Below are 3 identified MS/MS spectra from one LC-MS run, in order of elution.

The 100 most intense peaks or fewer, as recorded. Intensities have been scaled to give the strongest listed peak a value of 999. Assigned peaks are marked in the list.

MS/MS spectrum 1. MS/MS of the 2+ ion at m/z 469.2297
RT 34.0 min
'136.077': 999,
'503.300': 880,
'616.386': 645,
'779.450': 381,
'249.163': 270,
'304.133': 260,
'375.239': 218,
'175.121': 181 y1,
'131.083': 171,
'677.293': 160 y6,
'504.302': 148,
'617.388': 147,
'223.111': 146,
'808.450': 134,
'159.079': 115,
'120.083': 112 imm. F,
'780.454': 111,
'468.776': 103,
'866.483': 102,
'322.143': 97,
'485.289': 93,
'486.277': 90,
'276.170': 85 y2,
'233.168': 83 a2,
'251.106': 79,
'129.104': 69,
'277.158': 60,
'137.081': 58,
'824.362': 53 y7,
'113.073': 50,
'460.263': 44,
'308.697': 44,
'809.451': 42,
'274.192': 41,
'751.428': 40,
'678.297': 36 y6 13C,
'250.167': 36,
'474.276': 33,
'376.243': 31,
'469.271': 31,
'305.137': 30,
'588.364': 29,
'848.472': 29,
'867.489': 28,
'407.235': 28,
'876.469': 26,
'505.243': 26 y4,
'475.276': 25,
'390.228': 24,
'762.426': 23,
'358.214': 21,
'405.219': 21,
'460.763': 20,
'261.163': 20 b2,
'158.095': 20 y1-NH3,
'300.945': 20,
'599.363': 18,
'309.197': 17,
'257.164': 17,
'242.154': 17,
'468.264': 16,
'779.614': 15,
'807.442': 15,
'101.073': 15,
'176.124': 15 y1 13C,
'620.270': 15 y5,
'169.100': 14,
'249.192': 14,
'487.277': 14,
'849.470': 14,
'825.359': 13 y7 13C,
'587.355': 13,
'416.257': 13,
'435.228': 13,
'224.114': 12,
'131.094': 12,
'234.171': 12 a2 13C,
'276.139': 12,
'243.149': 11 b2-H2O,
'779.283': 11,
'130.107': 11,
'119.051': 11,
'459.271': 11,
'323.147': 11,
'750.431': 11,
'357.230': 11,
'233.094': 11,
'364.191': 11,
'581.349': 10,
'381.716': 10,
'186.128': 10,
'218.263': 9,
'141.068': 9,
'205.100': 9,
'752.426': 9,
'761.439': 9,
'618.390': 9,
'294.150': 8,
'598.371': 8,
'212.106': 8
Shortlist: {"LFGDNDTR": "highly likely, 90%"}

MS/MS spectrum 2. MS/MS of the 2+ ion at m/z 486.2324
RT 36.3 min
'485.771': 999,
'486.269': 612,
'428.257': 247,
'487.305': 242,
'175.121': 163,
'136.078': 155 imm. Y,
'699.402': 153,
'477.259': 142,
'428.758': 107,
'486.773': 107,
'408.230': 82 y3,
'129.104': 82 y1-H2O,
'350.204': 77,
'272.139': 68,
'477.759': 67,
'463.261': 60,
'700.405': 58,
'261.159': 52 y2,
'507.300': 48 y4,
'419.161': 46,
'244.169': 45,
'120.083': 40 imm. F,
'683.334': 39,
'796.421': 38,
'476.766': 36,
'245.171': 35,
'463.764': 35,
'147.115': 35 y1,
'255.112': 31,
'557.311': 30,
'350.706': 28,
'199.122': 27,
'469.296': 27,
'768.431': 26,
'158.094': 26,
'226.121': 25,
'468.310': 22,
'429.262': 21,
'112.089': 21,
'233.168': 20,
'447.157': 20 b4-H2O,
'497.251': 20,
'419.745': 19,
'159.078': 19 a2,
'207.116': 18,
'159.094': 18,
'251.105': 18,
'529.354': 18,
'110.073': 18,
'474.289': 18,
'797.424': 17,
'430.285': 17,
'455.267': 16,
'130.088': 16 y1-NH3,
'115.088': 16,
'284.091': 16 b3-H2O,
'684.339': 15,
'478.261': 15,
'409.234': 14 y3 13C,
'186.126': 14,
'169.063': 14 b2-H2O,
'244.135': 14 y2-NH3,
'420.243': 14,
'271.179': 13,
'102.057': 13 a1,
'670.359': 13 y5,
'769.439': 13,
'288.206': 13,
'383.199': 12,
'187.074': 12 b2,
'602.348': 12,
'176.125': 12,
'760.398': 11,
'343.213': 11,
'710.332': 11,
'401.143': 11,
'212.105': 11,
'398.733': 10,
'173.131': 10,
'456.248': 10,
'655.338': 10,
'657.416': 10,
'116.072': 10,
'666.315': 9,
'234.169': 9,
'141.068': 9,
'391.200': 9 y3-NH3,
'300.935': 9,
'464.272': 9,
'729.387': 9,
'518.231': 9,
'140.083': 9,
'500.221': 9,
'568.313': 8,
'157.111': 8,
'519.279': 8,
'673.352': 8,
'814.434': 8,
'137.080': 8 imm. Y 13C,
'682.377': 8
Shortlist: {"EGDYVFNK": "almost certain, 99%"}

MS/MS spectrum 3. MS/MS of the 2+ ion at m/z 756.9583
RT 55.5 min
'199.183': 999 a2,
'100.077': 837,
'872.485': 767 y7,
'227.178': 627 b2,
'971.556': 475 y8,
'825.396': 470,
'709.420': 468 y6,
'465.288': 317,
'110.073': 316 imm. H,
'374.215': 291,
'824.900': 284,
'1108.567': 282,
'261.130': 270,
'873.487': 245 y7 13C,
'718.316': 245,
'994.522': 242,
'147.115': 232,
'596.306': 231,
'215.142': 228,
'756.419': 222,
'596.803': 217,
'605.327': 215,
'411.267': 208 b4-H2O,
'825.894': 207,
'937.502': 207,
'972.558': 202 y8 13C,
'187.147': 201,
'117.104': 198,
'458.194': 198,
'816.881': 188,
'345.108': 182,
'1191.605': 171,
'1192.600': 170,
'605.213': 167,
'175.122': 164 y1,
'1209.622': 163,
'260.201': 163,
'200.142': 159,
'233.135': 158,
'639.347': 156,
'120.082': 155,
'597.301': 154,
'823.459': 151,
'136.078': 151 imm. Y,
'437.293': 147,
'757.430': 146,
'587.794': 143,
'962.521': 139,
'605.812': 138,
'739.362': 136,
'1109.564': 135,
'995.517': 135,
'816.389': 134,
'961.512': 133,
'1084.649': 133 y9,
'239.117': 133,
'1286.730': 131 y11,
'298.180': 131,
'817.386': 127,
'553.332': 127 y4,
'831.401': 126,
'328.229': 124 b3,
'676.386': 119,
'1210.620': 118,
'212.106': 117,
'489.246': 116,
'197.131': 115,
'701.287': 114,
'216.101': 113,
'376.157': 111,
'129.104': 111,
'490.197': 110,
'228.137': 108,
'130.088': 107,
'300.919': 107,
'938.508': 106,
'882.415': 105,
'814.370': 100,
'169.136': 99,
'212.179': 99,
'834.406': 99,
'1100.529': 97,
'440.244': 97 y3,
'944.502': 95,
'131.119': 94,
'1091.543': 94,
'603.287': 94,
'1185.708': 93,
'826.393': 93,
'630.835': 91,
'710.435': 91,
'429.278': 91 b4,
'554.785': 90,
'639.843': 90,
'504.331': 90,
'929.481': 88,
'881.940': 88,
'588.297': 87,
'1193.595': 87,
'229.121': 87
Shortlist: {"LLTTLVYGVIQHR": "almost certain, 99%"}

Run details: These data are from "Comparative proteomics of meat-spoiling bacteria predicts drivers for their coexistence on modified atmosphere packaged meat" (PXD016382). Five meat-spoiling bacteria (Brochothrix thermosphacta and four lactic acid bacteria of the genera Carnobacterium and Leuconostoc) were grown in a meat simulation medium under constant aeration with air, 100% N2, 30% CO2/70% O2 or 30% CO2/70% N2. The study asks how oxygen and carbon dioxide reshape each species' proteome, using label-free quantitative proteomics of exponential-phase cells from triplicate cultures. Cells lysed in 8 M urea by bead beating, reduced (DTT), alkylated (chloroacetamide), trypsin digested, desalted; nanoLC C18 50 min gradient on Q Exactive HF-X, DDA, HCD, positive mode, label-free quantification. Sample details: material: bacterial cells; medium: meat simulation medium; time: exponential growth phase. Protease for the digest: trypsin. These are HCD spectra acquired on Q Exactive HF-X.